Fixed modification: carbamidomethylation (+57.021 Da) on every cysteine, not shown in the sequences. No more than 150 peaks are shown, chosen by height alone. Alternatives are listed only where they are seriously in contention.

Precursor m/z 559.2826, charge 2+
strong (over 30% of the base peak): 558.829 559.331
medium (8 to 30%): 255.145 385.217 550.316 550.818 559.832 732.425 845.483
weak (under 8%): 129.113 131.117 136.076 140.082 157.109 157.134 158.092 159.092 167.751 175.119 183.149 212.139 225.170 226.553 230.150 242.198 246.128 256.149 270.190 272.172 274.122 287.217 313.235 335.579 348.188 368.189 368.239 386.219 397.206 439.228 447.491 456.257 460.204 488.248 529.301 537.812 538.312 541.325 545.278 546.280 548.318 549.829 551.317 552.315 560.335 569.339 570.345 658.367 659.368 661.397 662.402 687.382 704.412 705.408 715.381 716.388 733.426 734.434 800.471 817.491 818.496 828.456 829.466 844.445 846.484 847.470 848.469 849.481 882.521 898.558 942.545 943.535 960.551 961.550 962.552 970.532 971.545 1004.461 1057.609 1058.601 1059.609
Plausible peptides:
1) ICWLGQGQR	90%
Molecular formula: C48H76N16O13S; Theoretical neutral mass: 1116.5498 Da; Precursor mass error: +0.7 ppm; Intensity explained: 6%; Bonds covered: 6 of 8; Residues whose order the peaks leave open: Q6-Q8
Annotation:
| m/z | ion |
|---|---|
| 129.113 | imm. R |
| 157.109 | y(1)-18 |
| 158.092 | y(1)-17 |
| 159.092 | imm. W |
| 175.119 | y(1) |
| 246.128 | a(2) |
| 274.122 | b(2) |
| 460.204 | b(3) |
| 488.248 | y(4) |
| 545.278 | y(5) |
| 546.280 | y(5) 13C |
| 658.367 | y(6) |
| 659.368 | y(6) 13C |
| 844.445 | y(7) |
| 1004.461 | y(8) |

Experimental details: Material from Fervidobacterium gondwanense DSM 13020 was analysed. Sample details: strain: DSM 13020; genome: CP126501. The peptides come from proteins digested with trypsin. Instrument | Orbitrap Exploris 480.